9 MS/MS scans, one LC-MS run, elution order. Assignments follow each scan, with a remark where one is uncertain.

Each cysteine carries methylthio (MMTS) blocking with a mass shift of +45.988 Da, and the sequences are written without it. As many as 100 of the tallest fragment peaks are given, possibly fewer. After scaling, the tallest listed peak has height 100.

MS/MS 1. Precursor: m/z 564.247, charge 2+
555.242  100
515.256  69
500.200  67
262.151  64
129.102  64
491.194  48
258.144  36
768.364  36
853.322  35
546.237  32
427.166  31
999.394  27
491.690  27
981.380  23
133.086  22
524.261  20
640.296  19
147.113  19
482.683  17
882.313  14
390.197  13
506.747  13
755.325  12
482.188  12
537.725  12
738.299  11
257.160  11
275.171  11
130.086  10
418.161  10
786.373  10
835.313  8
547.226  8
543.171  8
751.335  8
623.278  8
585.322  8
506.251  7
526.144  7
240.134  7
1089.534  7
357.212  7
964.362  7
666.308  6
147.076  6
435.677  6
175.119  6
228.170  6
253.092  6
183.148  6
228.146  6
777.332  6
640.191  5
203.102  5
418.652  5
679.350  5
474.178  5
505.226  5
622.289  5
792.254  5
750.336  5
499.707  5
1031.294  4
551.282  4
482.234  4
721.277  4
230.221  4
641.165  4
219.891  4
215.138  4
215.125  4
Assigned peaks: 555.242 prec-H2O^2+, 500.200 y8^2+, 129.102 y1-H2O, 491.194 b8^2+, 258.144 y2-NH3, 853.322 b7, 427.166 b7^2+, 999.394 y8, 491.690 y8-NH3^2+, 981.380 b8, 147.113 y1, 482.683 b8-NH3^2+, 882.313 y7-H2O, 390.197 y3, 482.188 b8-H2O^2+, 738.299 b6, 257.160 y2-H2O, 275.171 y2, 130.086 y1-NH3, 418.161 b7-H2O^2+, 835.313 b7-H2O, 543.171 y4, 585.322 b5, 526.144 y4-NH3, 357.212 b3, 964.362 b8-NH3, 228.170 b2, 640.191 y5-H2O, 418.652 b7-NH3^2+
Best hit: KVEIDDDQK with a calcium ion in place of two protons (+37.947 Da); the site is not settled (very likely, 90%)

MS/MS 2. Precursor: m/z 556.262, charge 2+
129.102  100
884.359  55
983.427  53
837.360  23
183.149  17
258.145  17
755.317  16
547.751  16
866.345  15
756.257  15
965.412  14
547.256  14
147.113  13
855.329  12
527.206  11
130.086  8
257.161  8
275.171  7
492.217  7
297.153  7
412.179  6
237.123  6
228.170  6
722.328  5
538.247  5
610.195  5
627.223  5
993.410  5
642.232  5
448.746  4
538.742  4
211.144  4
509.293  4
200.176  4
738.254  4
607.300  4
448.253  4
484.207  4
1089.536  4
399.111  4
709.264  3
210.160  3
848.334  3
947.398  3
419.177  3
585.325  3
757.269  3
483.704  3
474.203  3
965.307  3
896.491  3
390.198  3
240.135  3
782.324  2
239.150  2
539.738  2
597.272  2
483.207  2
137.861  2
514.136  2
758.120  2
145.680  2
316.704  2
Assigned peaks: 129.102 y1-H2O, 884.359 y7, 983.427 y8, 837.360 b7, 258.145 y2-NH3, 755.317 y6, 547.751 prec-NH3^2+, 866.345 y7-H2O, 965.412 b8, 547.256 prec-H2O^2+, 147.113 y1, 527.206 y4, 130.086 y1-NH3, 257.161 y2-H2O, 275.171 y2, 492.217 y8^2+, 228.170 b2, 722.328 b6, 642.232 y5, 211.144 b2-NH3, 200.176 a2, 210.160 b2-H2O, 947.398 b8-H2O, 585.325 b5, 483.704 y8-NH3^2+, 474.203 b8-H2O^2+, 390.198 y3, 483.207 b8^2+
Best hit: KVEIDDDQK and a sodium ion in place of a proton (+21.982 Da), position not fixed by the fragments (very likely, 90%)

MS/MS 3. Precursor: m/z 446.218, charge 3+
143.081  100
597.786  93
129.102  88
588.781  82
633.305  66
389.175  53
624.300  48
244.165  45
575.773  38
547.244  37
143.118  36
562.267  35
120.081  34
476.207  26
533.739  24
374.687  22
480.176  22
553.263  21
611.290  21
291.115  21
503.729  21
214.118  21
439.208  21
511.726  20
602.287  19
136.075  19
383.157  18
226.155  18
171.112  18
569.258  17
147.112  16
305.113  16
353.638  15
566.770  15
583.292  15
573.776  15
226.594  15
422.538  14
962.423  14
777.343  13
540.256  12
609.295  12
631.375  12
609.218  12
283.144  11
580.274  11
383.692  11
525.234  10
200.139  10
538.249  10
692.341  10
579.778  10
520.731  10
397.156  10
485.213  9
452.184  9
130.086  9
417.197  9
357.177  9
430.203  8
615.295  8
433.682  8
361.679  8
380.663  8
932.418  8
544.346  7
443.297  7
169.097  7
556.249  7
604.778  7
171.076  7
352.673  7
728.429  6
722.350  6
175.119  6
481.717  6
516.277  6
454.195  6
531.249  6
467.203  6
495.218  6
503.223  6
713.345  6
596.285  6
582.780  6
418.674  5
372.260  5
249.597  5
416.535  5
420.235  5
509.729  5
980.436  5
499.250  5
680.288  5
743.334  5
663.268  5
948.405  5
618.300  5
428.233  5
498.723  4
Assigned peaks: 143.081 b2, 597.786 y11^2+, 129.102 y1-H2O, 588.781 y11-H2O^2+, 633.305 y12^2+, 624.300 y12-H2O^2+, 244.165 y2, 547.244 b11^2+, 143.118 int. AV-CO, 562.267 y10^2+, 480.176 b5, 553.263 y10-H2O^2+, 503.729 y9-H2O^2+, 214.118 b3, 226.155 y2-H2O, 171.112 int. AV, 147.112 y1, 422.538 y12^3+, 631.375 y6, 609.218 b6, 200.139 int. AK, 452.184 a5, 130.086 y1-NH3, 357.177 int. PSTA, 544.346 y5, 443.297 y4, 728.429 y7, 372.260 y3, 420.235 y8-H2O^2+
Best hit: AAAVEEPSTAKPK plus a calcium ion in place of two protons (+37.947 Da), site not determined (very likely, 90%)

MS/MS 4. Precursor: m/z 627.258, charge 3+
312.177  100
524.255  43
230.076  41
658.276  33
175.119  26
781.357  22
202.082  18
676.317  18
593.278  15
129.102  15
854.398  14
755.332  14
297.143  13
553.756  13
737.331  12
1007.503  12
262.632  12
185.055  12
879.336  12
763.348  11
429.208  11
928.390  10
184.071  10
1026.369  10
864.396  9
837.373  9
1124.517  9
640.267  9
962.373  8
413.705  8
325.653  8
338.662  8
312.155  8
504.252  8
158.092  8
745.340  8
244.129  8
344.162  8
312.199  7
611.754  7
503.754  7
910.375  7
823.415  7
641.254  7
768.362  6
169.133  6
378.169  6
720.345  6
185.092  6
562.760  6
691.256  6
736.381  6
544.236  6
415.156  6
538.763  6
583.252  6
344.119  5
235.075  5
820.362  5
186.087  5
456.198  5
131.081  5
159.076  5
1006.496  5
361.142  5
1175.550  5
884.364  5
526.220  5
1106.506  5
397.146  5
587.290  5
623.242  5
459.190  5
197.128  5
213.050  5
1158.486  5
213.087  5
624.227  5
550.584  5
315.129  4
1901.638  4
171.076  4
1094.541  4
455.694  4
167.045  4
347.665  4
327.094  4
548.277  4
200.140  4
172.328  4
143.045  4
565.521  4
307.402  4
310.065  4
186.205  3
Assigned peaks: 312.177 y2, 524.255 y4, 230.076 b2, 658.276 b6, 175.119 y1, 781.357 y7-H3PO4, 202.082 a2, 593.278 y5-H3PO4, 854.398 b8, 755.332 b7, 297.143 y5-H3PO4^2+, 262.632 y4^2+, 879.336 y7, 429.208 int. DNAK, 928.390 y8-H3PO4, 1026.369 y8, 837.373 b8-NH3, 1124.517 y10-H3PO4, 640.267 b6-H2O, 962.373 y8-CH4SO, 312.155 int. DPV, 158.092 y1-NH3, 244.129 int. KD, 344.162 int. PVM(ox), 611.754 y10^2+, 641.254 b6-NH3, 169.133 int. PV-CO, 378.169 b7^2+, 185.092 int. DP-CO, 562.760 y10-H3PO4^2+, 691.256 y5, 415.156 b4, 344.119 b3, 235.075 int. M(ox)S, 186.087 int. NA, 526.220 b5-NH3, 397.146 b4-H2O, 459.190 int. DPVM(ox), 197.128 int. PV, 213.050 b2-NH3, 1158.486 y10-CH4SO, 213.087 int. DP, 347.665 y6-H3PO4^2+, 327.094 b3-NH3, 200.140 int. AK
Best hit: NDNAKDPVM(ox)STS(ph)PDHR (near certain, 99%)

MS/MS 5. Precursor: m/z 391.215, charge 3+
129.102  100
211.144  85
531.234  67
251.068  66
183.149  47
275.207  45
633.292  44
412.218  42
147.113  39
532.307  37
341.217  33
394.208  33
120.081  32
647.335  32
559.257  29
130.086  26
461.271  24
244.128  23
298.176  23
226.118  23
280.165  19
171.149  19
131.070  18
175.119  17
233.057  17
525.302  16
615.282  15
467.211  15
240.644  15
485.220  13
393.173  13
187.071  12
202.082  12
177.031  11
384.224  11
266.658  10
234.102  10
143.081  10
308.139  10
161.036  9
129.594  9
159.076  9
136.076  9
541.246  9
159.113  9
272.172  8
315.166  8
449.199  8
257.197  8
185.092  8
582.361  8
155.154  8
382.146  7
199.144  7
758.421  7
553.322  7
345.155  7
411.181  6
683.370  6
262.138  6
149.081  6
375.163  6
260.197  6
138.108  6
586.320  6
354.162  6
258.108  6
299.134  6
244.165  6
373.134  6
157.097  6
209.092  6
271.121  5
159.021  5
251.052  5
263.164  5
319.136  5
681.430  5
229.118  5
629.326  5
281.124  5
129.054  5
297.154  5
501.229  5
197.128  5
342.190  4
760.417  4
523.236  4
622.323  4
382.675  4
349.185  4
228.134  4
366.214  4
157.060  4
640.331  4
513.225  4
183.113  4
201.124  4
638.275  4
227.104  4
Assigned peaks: 129.102 y1-H2O, 211.144 b2, 183.149 a2, 275.207 y2, 412.218 b4, 147.113 y1, 532.307 y5, 394.208 b4-H2O, 647.335 y6, 130.086 y1-NH3, 461.271 y4, 298.176 b3, 280.165 b3-H2O, 525.302 b5, 384.224 a4, 266.658 y5^2+, 129.594 y2-NH3^2+, 315.166 y6-H2O^2+, 257.197 y2-H2O, 138.108 y2^2+, 586.320 prec^2+, 258.108 int. DAA, 373.134 int. DAAD, 629.326 y6-H2O, 760.417 y7, 622.323 b6-H2O, 640.331 b6
Best hit: (+26)-IASNLDAADKK (very likely, 90%)

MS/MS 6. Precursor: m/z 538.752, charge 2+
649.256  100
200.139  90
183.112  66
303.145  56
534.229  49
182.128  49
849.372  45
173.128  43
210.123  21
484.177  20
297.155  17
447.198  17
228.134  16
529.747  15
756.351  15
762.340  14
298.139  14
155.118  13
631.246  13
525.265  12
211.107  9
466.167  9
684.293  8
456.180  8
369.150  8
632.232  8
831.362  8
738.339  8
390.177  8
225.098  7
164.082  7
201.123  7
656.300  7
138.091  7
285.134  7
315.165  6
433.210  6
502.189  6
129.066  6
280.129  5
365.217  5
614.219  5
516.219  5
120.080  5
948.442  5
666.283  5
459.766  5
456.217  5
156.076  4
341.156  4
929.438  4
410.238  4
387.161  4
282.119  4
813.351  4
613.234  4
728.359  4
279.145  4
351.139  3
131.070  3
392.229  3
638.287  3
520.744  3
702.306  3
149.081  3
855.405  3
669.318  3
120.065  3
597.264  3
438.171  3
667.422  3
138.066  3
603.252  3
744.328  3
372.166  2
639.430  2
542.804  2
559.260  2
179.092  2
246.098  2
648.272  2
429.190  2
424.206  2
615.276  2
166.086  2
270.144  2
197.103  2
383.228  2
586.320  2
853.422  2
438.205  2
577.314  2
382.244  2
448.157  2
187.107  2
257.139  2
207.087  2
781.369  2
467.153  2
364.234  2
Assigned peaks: 649.256 y5, 200.139 a2, 183.112 int. SL-H2O, 534.229 y4, 849.372 y7, 173.128 int. SL-CO, 210.123 b2-H2O, 297.155 b3-H2O, 228.134 b2, 529.747 prec-H2O^2+, 762.340 y6, 298.139 b3-NH3, 631.246 y5-H2O, 525.265 b5-H2O, 211.107 b2-NH3, 632.232 y5-NH3, 831.362 y7-H2O, 201.123 int. SL, 315.165 b3, 516.219 y4-H2O, 948.442 y8, 410.238 b4-H2O, 744.328 y6-H2O, 187.107 int. VS
Best hit: QVSLDE(-h2o)M(ox)EK (toss-up, 45%); QVSLDEM(ox)E(-h2o)K (toss-up, 45%)
The site of the modification is ambiguous.

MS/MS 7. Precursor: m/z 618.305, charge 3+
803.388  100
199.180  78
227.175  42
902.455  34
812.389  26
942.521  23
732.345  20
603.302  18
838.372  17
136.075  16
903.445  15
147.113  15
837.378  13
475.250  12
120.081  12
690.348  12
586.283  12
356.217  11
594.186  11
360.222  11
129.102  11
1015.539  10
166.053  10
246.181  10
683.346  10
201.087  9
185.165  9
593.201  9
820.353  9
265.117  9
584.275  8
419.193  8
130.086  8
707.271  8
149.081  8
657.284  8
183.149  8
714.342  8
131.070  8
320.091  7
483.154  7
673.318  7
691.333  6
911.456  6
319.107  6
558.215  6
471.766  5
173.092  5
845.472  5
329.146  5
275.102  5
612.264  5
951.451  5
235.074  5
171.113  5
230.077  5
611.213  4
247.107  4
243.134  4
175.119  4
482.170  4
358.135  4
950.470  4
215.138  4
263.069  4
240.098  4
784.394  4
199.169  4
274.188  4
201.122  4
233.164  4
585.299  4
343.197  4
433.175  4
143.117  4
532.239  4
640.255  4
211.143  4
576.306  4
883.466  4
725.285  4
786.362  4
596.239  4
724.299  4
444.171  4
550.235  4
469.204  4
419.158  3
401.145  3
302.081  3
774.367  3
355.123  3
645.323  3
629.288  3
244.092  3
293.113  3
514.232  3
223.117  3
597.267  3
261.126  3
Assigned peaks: 803.388 y7, 199.180 a2, 227.175 b2, 902.455 y8, 732.345 y6, 136.075 imm Y, 147.113 y1, 837.378 b7, 475.250 y4, 690.348 b6, 586.283 y5-NH3, 356.217 b3, 360.222 y3, 129.102 y1-H2O, 1015.539 y9, 246.181 y2, 201.087 int. AE, 820.353 b7-NH3, 265.117 int. EY-CO, 130.086 y1-NH3, 714.342 y6-H2O, 673.318 b6-NH3, 319.107 int. GNM(ox), 173.092 int. AE-CO, 329.146 int. AEQ, 275.102 int. EY-H2O, 171.113 int. VA, 230.077 int. DN, 243.134 int. LE, 482.170 int. YGNM(ox), 358.135 int. QDN, 950.470 b8, 215.138 int. LE-CO, 585.299 y5-H2O, 343.197 y3-NH3, 143.117 int. VA-CO, 576.306 b5, 786.362 y7-NH3, 444.171 int. AEQD, 244.092 int. QD, 293.113 int. EY, 261.126 int. M(ox)L
Best hit: LLEYGNM(ox)LVAEQDNVK at M+1 (likely, 65%); LLEYGN(deam)M(ox)LVAEQDNVK (long shot, 20%)
The extra dalton could be deamidation or an isotope peak.

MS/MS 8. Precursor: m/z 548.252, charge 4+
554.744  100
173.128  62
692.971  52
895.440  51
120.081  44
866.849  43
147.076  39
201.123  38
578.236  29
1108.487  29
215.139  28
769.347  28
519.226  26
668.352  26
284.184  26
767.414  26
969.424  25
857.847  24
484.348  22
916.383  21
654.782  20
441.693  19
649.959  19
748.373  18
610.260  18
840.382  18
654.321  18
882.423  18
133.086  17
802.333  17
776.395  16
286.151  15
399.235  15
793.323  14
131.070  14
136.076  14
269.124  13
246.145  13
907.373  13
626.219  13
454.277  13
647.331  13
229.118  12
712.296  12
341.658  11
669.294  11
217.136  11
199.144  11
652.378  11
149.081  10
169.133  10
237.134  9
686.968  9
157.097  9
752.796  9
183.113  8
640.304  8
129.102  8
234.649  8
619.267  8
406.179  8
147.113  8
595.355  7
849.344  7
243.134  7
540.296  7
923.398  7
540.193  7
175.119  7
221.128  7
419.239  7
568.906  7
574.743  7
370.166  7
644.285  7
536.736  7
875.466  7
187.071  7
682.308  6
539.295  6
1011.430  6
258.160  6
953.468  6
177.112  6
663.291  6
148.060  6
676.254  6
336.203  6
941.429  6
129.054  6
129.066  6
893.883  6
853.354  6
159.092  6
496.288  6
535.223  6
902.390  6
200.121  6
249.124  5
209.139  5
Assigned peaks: 147.076 y2, 1108.487 y11, 215.139 a2, 882.423 b8, 399.235 b3, 246.145 y3, 652.378 b6, 595.355 b5, 243.134 b2, 923.398 b17^2+, 682.308 y7, 1011.430 y10, 953.468 b9, 129.066 y2-H2O, 496.288 b4, 200.121 b3^2+
Best hit: IERPVGDDAEPEAEAVEVVGA and a calcium ion in place of two protons (+37.947 Da), position not fixed by the fragments (likely, 75%)

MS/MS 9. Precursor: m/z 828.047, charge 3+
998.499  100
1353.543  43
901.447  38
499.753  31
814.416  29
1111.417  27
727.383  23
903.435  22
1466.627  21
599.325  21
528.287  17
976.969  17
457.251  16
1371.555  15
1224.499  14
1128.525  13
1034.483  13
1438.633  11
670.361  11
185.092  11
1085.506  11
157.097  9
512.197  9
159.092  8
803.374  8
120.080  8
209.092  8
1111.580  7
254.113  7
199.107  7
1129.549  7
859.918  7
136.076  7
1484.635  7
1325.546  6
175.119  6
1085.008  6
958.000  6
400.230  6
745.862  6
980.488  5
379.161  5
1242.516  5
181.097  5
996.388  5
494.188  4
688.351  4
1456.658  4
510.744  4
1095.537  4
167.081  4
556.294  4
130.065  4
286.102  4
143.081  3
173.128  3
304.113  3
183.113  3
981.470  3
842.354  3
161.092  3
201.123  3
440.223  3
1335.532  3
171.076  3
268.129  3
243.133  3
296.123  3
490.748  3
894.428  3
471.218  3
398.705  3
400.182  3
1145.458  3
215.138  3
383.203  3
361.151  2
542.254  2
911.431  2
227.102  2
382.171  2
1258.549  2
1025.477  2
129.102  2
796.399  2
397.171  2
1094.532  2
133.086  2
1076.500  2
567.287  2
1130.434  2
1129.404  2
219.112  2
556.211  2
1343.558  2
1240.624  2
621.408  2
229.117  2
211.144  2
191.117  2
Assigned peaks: 998.499 y12, 1353.543 b12-H2O, 901.447 y11, 499.753 y12^2+, 814.416 y10, 1111.417 b10-H2O, 727.383 y9, 903.435 y19^2+, 1466.627 b13-H2O, 599.325 y7, 528.287 y6, 976.969 y20^2+, 457.251 y5, 1371.555 b12, 1224.499 b11-H2O, 1128.525 y23^2+, 1034.483 y21^2+, 670.361 y8, 185.092 int. PS, 1085.506 y22^2+ 13C, 157.097 int. PS-CO, 512.197 b5-H2O, 803.374 y17^2+, 120.080 imm F, 209.092 b2-H2O, 1111.580 y13, 199.107 a2, 859.918 y18^2+, 1484.635 b13, 175.119 y1, 1085.008 y22^2+, 400.230 y4, 745.862 y16^2+, 980.488 y12-H2O, 1242.516 b11, 167.081 int. PS-H2O, 556.294 y13^2+, 286.102 int. STD-H2O, 143.081 int. AA, 173.128 int. SL-CO, 304.113 int. STD, 183.113 int. SL-H2O, 981.470 y12-NH3, 201.123 int. SL, 440.223 y5-NH3, 243.133 int. LE, 296.123 b3-H2O, 490.748 y12-H2O^2+, 894.428 y19-H2O^2+, 471.218 int. PSSGAA, 398.705 y10-H2O^2+, 400.182 int. PSSGA, 215.138 int. LE-CO, 383.203 y4-NH3, 227.102 b2, 1025.477 y21-H2O^2+, 796.399 y10-H2O, 397.171 b4-H2O, 1076.500 y22-NH3^2+, 1343.558 a12, 1240.624 y14, 229.117 int. LD, 211.144 int. LP
Best hit: EPSTDFSLDDLELPSSGAAAGPGAR + a sodium ion in place of a proton (+21.982 Da) (site open) (very likely, 90%)

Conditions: The biological material was derived from Marchantia polymorpha. Proteins were cut into peptides with trypsin. Which instrument and fragmentation? Orbitrap Exploris 480 and HCD.